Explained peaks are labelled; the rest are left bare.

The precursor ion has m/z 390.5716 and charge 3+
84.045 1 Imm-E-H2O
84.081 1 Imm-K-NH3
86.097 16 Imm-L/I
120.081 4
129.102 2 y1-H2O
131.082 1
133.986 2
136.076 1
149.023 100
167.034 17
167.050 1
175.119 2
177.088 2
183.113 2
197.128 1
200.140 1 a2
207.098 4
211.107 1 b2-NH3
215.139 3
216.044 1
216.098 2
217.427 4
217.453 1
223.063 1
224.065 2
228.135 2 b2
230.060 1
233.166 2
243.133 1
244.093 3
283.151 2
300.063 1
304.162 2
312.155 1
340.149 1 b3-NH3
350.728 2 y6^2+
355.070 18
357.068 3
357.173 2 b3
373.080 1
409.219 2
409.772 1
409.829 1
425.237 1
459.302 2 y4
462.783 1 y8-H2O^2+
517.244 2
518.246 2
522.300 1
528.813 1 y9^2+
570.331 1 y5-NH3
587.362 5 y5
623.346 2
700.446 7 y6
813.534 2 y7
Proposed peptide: LNEILQVRGK (0.99)
Modified residues: none
Molecular formula: C51H92N16O15
Intensity explained: 20%
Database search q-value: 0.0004
Source protein: Eukaryotic translation initiation factor 3 subunit C (Eif3c, Q8R1B4)
Residues: 331-340
Protein's organism: Mus musculus

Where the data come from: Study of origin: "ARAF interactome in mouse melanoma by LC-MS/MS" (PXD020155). Organism of origin: Mus musculus. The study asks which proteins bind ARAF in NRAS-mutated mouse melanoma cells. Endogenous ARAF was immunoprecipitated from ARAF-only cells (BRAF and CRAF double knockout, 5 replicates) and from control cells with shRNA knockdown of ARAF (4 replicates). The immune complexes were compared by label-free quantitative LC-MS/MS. Conditions of this sample: strain: NRAS-mutated mouse melanoma cells; material: cultured melanoma cells; medium: HAM F-12 with 10% fetal bovine serum; extract: anti-ARAF immunoprecipitation, on-bead tryptic digest. Proteins were subjected to digestion with trypsin. Data were collected with HCD fragmentation on Q Exactive HF-X.